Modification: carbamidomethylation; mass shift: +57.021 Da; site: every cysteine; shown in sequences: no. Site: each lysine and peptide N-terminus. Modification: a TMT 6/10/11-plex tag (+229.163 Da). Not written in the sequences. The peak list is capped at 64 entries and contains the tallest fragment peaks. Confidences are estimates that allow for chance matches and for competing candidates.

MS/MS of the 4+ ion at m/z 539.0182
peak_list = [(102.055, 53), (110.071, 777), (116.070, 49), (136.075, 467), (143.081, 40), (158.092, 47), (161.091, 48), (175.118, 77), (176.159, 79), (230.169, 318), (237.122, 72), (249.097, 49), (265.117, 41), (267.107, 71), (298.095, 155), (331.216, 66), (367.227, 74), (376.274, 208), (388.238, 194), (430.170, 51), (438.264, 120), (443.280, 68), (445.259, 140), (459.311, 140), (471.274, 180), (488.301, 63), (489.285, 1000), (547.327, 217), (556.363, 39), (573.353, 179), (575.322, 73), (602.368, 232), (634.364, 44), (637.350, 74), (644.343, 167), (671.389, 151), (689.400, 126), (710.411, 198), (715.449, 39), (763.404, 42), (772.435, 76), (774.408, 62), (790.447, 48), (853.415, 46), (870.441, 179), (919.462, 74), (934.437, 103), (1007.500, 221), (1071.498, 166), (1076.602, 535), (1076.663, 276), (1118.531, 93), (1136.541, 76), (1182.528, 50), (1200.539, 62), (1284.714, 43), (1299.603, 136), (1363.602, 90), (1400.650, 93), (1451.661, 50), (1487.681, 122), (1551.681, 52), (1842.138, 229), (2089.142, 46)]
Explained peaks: imm. E 102.055, imm. H 110.071, imm. Y 136.075, tag ion 230.169, internal TY-CO 237.122, internal EH-H2O 249.097, internal TY 265.117, internal EH 267.107, internal HC 298.095, b(1) 331.216, y(1) 376.274, b(2) 388.238, internal YEH 430.170, y(2)-CH4SO 459.311, b(3)-H2O 471.274, b(3) 489.285, y(3)-CH4SO 573.353, b(4) 602.368, y(3) 637.350, b(5)-H2O 671.389, b(5) 689.400, y(4)-CH4SO 710.411, b(6)-H2O 772.435, y(4) 774.408, b(6) 790.447, y(5)-CH4SO 870.441, y(5) 934.437, y(6)-CH4SO 1007.500, y(6) 1071.498, y(7)-CH4SO 1136.541, y(7)-H2O 1182.528, y(7) 1200.539, y(8)-CH4SO 1299.603, y(8) 1363.602, y(9)-CH4SO 1400.650, y(10)-CH4SO 1487.681, y(10) 1551.681
Proposed sequence: TGTISTYEHCHNM(+15.99)K
Confidence: 99%
Not ruled out: none
PTMs: oxidation on M13
Precursor mass error: -0.5 ppm
Share of listed intensity explained: 69%
Backbone bonds with an ion: 12 of 13
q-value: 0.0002
Measured neutral mass: 2152.044 Da
Residues whose order the peaks leave open: N12-M13

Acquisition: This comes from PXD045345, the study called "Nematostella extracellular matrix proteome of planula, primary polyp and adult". The sample derives from Nematostella vectensis. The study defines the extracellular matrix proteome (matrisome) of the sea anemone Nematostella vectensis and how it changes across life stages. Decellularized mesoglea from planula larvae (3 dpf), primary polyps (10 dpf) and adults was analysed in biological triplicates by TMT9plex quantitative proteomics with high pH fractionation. Recorded for this sample: material: decellularized mesoglea (extracellular matrix). The protease used was trypsin. The instrument used was Q Exactive.